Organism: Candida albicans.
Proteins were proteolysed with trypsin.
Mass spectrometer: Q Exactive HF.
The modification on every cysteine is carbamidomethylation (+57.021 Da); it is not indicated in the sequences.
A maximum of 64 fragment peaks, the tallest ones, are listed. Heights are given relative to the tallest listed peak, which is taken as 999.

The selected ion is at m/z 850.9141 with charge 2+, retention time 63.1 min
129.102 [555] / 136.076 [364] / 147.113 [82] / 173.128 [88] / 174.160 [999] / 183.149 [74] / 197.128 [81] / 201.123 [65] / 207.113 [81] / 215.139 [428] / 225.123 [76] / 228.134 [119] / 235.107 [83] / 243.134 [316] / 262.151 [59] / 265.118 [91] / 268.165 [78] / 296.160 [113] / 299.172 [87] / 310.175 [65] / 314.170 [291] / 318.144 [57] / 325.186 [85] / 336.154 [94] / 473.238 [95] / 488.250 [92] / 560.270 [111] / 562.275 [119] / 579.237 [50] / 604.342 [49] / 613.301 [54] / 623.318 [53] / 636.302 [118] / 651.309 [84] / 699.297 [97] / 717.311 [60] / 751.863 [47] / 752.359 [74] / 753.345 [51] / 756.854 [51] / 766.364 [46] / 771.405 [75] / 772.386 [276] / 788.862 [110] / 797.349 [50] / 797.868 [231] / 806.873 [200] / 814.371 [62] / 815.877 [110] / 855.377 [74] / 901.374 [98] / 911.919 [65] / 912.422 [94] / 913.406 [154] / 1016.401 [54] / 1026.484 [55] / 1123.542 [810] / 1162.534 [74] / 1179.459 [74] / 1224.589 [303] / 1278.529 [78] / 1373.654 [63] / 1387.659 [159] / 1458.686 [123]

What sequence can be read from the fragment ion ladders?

The neutral mass calculated from the precursor m/z 850.9141 and charge 2+ is 1699.814 Da.

The y ladder begins at 19.018 (water plus a proton) and is read from the C-terminus:
y1 147.113: +128.095 = K
y2 310.175: +163.062 = Y
y3 473.238: +163.063 = Y
y4 636.302: +163.064 = Y
y6 913.406: +277.104 = maybe N + Y; order not shown
y7 1026.484: +113.078 = L/I
y8 1123.542: +97.058 = P
y9 1224.589: +101.047 = T
y10 1387.659: +163.070 = Y
y11 1458.686: +71.027 = A
From the final y ion to the whole peptide (MH+): 242.13 = maybe E + L/I, or K + N; order not shown

Here is the b series, read from the N-terminus and starting from a proton (1.007):
b2 243.134: +242.127 = maybe E + L/I, or K + N; order not shown
b3 314.170: +71.036 = A

These singly charged ions give only part of the sequence: (242.127 Da)AYTPL(277.104 Da)YYYK. I and L are not distinguished.

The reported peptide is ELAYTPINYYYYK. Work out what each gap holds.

EL weighs 242.127, for the gap of 242.127.
NY weighs 277.106, for the gap of 277.104.
Its calculated mass is 1699.813 Da, and the precursor gives 1699.814.

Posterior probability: 99%
Peak annotations:
* 129.102 = y1-H2O+
* 136.076 = imm(Y)
* 147.113 = y1+
* 207.113 = int(AY-CO)
* 215.139 = a2+
* 225.123 = b2-H2O+
* 228.134 = int(IN)
* 235.107 = int(AY)
* 243.134 = b2+
* 265.118 = int(YT)
* 296.160 = b3-H2O+
* 310.175 = y2+
* 314.170 = b3+
* 318.144 = int(AYT-H2O)
* 325.186 = int(PIN)
* 336.154 = int(AYT)
* 473.238 = y3+
* 488.250 = int(PINY)
* 560.270 = b5-H2O+
* 562.275 = y8++
* 636.302 = y4+
* 651.309 = int(PINYY)
* 814.371 = int(PINYYY)
* 913.406 = y6+
* 1026.484 = y7+
* 1123.542 = y8+
* 1224.589 = y9+
* 1387.659 = y10+
* 1458.686 = y11+